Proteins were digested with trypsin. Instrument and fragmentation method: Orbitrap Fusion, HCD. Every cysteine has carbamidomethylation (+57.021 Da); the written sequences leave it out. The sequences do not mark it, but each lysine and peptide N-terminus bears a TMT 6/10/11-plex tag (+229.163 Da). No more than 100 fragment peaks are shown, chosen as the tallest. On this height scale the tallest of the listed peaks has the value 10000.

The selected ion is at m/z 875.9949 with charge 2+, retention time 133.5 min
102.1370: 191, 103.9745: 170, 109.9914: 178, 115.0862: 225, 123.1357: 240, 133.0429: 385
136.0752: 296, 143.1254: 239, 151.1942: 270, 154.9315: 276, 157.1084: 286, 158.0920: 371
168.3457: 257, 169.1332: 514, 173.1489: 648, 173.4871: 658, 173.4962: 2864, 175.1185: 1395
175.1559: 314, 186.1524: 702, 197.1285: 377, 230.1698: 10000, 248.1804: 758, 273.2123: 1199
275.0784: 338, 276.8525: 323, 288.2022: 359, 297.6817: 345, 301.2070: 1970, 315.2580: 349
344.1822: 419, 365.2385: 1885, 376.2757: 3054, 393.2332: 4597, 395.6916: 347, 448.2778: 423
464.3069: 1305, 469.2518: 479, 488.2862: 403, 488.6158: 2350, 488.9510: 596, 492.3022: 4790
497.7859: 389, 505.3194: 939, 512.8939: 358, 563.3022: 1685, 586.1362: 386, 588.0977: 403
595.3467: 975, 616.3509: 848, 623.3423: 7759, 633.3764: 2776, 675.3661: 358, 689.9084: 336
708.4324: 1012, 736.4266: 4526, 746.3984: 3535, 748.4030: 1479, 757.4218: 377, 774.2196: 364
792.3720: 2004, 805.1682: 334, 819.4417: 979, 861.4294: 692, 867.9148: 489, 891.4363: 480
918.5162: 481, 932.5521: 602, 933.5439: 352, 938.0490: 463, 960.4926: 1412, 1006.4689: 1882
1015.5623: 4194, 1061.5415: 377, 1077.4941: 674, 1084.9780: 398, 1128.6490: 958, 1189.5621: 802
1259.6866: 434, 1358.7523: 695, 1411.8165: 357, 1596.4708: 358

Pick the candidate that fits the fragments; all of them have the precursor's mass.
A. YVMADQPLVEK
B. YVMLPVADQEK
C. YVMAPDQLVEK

Option: B; peptide: YVMLPVADQEK.

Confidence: 0.99
Peak assignments: 136.08 is Imm-Y, 169.13 is internal PV-CO, 197.13 is internal PV, 230.17 is whole tag, 365.24 is a1, 376.28 is y1, 393.23 is b1, 464.31 is a2, 492.30 is b2, 505.32 is y2, 595.35 is a3, 616.35 is y3-NH3, 623.34 is b3, 633.38 is y3, 708.43 is a4, 736.43 is b4, 748.40 is y4, 819.44 is y5, 918.52 is y6, 932.55 is b6, 1015.56 is y7, 1128.65 is y8, 1259.69 is y9, 1358.75 is y10
Probable co-eluting peptide: AFDNDVDALCNLR/2 at m/z 876.43, with 175.12 is y1, 288.20 is y2, 448.28 is b2, 563.30 is b3, 746.40 is y6, 792.37 is b5, 861.43 is y7, 891.44 is b6, 960.49 is y8, 1006.47 is b7, 1189.56 is y10